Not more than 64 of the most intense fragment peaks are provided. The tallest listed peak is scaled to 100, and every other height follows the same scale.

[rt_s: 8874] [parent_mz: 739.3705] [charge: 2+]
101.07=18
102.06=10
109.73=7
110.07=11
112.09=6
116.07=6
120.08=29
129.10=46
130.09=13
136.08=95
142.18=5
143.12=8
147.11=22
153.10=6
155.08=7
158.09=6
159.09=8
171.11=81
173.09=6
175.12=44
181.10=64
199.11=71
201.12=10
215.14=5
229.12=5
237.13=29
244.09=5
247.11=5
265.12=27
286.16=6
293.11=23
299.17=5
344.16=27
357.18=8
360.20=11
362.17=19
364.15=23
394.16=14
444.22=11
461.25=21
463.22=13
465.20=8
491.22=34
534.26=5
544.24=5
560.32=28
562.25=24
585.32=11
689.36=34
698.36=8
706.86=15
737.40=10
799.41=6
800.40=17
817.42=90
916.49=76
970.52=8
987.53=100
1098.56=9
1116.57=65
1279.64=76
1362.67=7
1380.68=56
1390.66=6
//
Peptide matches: {"PTYEAVQEVTGQR": "secure"}
Molecular formula: C63H100N18O23; Intensity explained: 84%; Order not fixed by the main ion series: G11-Q12
Annotated peaks: {"987.53": "y9", "136.08": "immonium Y", "817.42": "y7", "171.11": "a2", "1279.64": "y11", "916.49": "y8", "199.11": "b2", "1116.57": "y10", "181.10": "b2-H2O", "1380.68": "y12", "175.12": "y1", "491.22": "b4", "689.36": "y6", "237.13": "internal TY-CO", "560.32": "y5", "265.12": "internal TY", "344.16": "b3-H2O", "562.25": "b5", "293.11": "internal YE", "364.15": "internal YEA", "461.25": "y4", "362.17": "b3", "101.07": "immonium Q", "800.40": "y7-NH3", "394.16": "internal TYE", "463.22": "a4", "360.20": "y3", "444.22": "y4-NH3", "201.12": "internal VT", "102.06": "immonium E", "1098.56": "y10-H2O", "357.18": "internal VQE", "465.20": "internal TYEA", "1362.67": "y12-H2O", "799.41": "y7-H2O", "158.09": "y1-NH3", "286.16": "y2-NH3", "112.09": "immonium R-NH3", "534.26": "a5", "544.24": "b5-H2O", "247.11": "internal TY-H2O", "229.12": "internal EV"}

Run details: The sample: organism: human gut metagenome; material: feces; clinical group: healthy. Proteolysis was carried out with trypsin. The instrument was orbitrap, and the fragmentation method was HCD.